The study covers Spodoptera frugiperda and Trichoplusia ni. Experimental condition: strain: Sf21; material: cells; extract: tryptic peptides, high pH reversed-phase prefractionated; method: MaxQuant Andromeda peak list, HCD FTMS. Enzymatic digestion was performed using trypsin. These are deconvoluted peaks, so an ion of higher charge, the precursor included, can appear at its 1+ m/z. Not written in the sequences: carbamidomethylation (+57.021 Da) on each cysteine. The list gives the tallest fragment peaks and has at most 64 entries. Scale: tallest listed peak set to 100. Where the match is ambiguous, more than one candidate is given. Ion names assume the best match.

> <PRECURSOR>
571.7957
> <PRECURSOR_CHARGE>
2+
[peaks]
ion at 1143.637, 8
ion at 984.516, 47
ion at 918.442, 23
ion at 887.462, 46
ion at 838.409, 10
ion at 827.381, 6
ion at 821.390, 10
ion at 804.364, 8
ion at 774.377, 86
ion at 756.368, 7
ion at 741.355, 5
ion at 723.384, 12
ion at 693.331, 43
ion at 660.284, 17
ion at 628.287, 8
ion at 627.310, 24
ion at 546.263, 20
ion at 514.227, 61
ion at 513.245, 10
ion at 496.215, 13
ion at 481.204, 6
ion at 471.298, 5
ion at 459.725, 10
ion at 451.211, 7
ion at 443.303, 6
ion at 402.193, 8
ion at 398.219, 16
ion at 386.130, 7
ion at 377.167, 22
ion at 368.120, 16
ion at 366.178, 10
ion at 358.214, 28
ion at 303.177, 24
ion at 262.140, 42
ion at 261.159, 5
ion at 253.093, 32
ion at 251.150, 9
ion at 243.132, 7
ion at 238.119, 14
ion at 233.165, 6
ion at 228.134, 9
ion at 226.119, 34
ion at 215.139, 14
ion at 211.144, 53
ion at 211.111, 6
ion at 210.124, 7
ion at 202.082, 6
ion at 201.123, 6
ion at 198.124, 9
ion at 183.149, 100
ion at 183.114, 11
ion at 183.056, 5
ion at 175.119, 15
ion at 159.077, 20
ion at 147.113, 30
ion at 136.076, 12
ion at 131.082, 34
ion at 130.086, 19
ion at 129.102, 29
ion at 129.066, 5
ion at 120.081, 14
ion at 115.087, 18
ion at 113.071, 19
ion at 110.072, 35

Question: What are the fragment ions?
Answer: y1 +K = 147.113, y2 +D = 262.140, y3 +D = 377.167, y4 +H = 514.227, y5 +I = 627.310, y6 +F = 774.377, y7 +L = 887.462, y8 +P = 984.516, b2 +GT = 159.077, y1-H2O = 129.102, y1-NH3 = 130.086, y4-H2O = 496.215, y6-H2O = 756.368, b3-H2O = 238.119, a2 = 131.082, a3 = 228.134, int PL-CO = 183.149, int PL = 211.144, int LF-CO = 233.165, int IH = 251.150, int HD = 253.093, int LF = 261.159, int PLF = 358.214, int IHD = 366.178, int HDD = 368.120, int FIH = 398.219, int PLFI = 471.298, int IHDD = 481.204, int FIHD = 513.245, int PLFIHD = 723.384, Imm-H = 110.072, Imm-F = 120.081

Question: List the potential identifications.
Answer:
* GTPLFIHDDK, 99%

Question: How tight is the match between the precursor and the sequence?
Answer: Taking 571.7957 as the calculated m/z, the error equals +0.1 ppm.